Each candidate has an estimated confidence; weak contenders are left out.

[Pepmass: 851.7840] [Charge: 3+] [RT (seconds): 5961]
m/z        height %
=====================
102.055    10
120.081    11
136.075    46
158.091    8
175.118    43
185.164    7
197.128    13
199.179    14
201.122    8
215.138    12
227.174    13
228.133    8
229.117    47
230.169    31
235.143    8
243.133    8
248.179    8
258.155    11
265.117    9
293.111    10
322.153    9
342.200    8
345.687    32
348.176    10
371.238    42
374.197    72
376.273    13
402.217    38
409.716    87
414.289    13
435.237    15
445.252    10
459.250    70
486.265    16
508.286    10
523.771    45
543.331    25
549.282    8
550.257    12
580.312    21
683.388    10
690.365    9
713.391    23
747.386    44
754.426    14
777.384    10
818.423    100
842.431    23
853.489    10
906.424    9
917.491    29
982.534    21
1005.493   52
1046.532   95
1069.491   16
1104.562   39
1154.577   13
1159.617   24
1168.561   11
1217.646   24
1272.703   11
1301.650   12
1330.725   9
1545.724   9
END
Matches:
1. [TMT6plex]-ALEM[Oxidation]GAVEILIVYENLDIM[Oxidation]R, 99%
PTMs: a TMT 6/10/11-plex tag on the N-terminus, oxidation on M4 and oxidation on M19
Monoisotopic mass: 2552.3433 Da
Share of listed intensity explained: 59%
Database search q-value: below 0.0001
Source protein: Eukaryotic peptide chain release factor subunit 1 (Etf1, Q8BWY3)
Residues: 311-330
Taxon: Mus musculus
Residues whose order the peaks leave open: A1-L2, N15-L16
Ions assigned:
- 102.055: Imm-E
- 136.075: Imm-Y
- 158.091: y1-NH3
- 175.118: y1
- 228.133: internal-GAV
- 230.169: whole tag
- 258.155: y2-CH4SO
- 322.153: y2
- 342.200: internal-VEI
- 371.238: y3-CH4SO
- 414.289: b2
- 435.237: y3
- 486.265: y4-CH4SO
- 543.331: b3
- 550.257: y4
- 683.388: b5-CH4SO
- 690.365: b4
- 713.391: y6-CH4SO
- 747.386: b5
- 754.426: b6-CH4SO
- 777.384: y6
- 818.423: b6
- 842.431: y7-CH4SO
- 853.489: b7-CH4SO
- 906.424: y7
- 917.491: b7
- 982.534: b8-CH4SO
- 1005.493: y8-CH4SO
- 1046.532: b8
- 1069.491: y8
- 1104.562: y9-CH4SO
- 1159.617: b9
- 1168.561: y9
- 1217.646: y10-CH4SO
- 1272.703: b10
- 1330.725: y11-CH4SO

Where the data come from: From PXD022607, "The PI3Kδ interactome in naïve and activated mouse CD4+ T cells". The sample is from Mus musculus. The sample: material: CD4+ T cell blasts; extract: streptavidin affinity purification; mixed: p110δ-AviTag vs control pull-down, unstimulated vs TCR-stimulated. Proteolysis was carried out with trypsin. These are HCD spectra acquired on Q Exactive Plus.